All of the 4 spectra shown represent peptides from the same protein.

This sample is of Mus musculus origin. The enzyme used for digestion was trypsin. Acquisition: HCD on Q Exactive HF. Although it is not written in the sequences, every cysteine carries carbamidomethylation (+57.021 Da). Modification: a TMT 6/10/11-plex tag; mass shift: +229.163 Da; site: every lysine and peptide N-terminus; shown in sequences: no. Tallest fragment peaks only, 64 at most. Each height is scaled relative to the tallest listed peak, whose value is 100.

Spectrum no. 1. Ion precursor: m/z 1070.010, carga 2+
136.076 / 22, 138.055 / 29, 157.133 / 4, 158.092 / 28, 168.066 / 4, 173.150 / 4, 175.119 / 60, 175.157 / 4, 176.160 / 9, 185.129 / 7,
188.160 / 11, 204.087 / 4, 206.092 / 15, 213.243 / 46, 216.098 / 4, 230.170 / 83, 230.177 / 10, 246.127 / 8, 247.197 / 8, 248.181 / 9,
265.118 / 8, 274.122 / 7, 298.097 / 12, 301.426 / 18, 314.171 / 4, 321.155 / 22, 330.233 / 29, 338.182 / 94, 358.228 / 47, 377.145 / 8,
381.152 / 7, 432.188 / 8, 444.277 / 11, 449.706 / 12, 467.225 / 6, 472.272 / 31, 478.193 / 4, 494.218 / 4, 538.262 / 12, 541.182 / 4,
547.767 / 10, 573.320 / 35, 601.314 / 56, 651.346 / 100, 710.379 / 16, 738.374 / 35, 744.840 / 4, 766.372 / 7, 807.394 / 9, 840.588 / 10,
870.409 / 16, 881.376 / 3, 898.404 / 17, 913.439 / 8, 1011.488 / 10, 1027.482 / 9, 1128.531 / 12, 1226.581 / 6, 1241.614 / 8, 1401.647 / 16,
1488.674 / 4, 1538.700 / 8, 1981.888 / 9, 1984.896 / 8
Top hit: QNEHCLTNFDLAEYR, 99%
Peak identities: Imm-Y (136.076) | int LA-CO (157.133) | y1-NH3+ (158.092) | y1+ (175.119) | int LA (185.129) | int TN (216.098) | intact tag (230.170) | int CL-CO (246.127) | int CL (274.122) | int HC (298.097) | int LAE (314.171) | y2-NH3+ (321.155) | a1+ (330.233) | y2+ (338.182) | b1+ (358.228) | int NFD (377.145) | int NEH (381.152) | a2+ (444.277) | y3+ (467.225) | b2+ (472.272) | int TNFD (478.193) | y4+ (538.262) | int NEHC (541.182) | b7-H2O++ (547.767) | a3+ (573.320) | b3+ (601.314) | y5+ (651.346) | a4+ (710.379) | b4+ (738.374) | b10++ (744.840) | y6+ (766.372) | a5+ (870.409) | b5-NH3+ (881.376) | b5+ (898.404) | y7+ (913.439) | b6+ (1011.488) | y8+ (1027.482) | y9+ (1128.531) | b8+ (1226.581) | y10+ (1241.614) | y11+ (1401.647) | b10+ (1488.674) | y12+ (1538.700)

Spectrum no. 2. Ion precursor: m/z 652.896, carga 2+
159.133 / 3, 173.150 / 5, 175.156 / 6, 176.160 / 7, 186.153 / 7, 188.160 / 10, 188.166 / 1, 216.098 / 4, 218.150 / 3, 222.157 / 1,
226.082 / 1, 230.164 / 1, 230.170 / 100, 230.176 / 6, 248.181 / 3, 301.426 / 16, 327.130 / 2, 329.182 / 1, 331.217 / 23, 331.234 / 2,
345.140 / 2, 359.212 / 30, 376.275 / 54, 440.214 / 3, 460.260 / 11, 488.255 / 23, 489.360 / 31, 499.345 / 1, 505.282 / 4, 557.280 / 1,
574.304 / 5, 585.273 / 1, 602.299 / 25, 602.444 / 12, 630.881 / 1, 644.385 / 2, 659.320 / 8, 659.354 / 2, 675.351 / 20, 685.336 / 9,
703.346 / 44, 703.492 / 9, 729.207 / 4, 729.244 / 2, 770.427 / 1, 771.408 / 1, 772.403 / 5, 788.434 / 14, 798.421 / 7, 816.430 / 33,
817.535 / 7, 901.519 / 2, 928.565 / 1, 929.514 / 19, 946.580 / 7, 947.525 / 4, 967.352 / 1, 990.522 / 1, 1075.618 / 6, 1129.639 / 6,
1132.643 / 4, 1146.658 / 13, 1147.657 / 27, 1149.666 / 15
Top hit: EENTLLK, 99%
Peak identities: int NT (216.098) | intact tag (230.170) | int ENT-H2O (327.130) | int NTL (329.182) | a1+ (331.217) | int ENT (345.140) | b1+ (359.212) | y1+ (376.275) | a2+ (460.260) | b2+ (488.255) | y2+ (489.360) | a3+ (574.304) | b3-NH3+ (585.273) | b3+ (602.299) | y3+ (602.444) | p-NH3++ (644.385) | a4+ (675.351) | b4-H2O+ (685.336) | b4+ (703.346) | y4+ (703.492) | a5+ (788.434) | b5-H2O+ (798.421) | b5+ (816.430) | y5+ (817.535) | a6+ (901.519) | y6-H2O+ (928.565) | b6+ (929.514) | y6+ (946.580)

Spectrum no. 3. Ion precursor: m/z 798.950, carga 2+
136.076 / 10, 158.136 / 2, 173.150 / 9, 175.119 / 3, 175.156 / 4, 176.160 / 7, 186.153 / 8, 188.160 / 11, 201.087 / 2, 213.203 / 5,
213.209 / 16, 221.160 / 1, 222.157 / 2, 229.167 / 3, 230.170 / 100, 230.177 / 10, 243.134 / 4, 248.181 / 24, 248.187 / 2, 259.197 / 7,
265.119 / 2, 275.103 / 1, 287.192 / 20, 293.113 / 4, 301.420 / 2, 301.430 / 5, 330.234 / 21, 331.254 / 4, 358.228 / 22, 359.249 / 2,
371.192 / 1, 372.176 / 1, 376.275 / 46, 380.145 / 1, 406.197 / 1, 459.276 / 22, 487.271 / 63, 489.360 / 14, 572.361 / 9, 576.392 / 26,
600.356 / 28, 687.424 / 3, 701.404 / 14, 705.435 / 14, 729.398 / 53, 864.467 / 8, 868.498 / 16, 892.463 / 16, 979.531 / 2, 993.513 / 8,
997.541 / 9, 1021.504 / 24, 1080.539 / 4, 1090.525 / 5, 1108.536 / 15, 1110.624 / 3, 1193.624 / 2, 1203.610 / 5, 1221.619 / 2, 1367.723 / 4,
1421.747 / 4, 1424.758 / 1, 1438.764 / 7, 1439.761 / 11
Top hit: GAELEYESLK, 99%
Peak identities: Imm-Y (136.076) | int AE (201.087) | intact tag (230.170) | int EL (243.134) | a1+ (259.197) | int EY-CO (265.119) | int EY-H2O (275.103) | b1+ (287.192) | int EY (293.113) | a2+ (330.234) | b2+ (358.228) | y1-NH3+ (359.249) | int ELE (372.176) | y1+ (376.275) | int YES (380.145) | int LEY (406.197) | a3+ (459.276) | b3+ (487.271) | y2+ (489.360) | a4+ (572.361) | y3+ (576.392) | b4+ (600.356) | y4-H2O+ (687.424) | a5+ (701.404) | y4+ (705.435) | b5+ (729.398) | a6+ (864.467) | y5+ (868.498) | b6+ (892.463) | y6-H2O+ (979.531) | a7+ (993.513) | y6+ (997.541) | b7+ (1021.504) | a8+ (1080.539) | b8-H2O+ (1090.525) | b8+ (1108.536) | y7+ (1110.624) | a9+ (1193.624) | b9-H2O+ (1203.610) | b9+ (1221.619)

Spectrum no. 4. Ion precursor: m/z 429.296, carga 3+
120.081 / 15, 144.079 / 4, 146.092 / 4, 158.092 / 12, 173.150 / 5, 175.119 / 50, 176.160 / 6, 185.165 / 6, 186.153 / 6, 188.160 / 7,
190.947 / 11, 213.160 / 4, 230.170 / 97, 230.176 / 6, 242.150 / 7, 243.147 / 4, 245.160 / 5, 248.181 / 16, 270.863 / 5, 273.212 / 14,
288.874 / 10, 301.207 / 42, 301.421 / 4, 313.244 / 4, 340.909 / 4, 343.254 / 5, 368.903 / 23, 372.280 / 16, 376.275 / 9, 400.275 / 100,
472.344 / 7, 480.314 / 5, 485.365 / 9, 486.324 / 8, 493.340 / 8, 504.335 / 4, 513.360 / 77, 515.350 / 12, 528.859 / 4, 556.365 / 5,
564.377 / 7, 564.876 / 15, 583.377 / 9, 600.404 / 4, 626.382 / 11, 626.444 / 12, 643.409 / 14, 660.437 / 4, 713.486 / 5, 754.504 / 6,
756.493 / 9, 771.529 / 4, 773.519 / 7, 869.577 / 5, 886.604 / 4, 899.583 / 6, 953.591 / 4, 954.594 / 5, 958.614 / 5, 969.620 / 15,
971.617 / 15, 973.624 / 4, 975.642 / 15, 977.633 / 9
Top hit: AVIIQKR, 99%
Peak identities: y1-NH3+ (158.092) | y1+ (175.119) | int VI-CO (185.165) | int VI (213.160) | intact tag (230.170) | int IQ (242.150) | a1+ (273.212) | b1+ (301.207) | a2+ (372.280) | b2+ (400.275) | a3+ (485.365) | int QK (486.324) | y6++ (493.340) | b3+ (513.360) | y2-NH3+ (515.350) | b4+ (626.444) | y3-NH3+ (643.409) | y3+ (660.437) | b5+ (754.504) | y4-NH3+ (756.493) | y4+ (773.519) | y5-NH3+ (869.577) | y5+ (886.604)

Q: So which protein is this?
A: Unconventional myosin-Va (Myo5a, Q99104).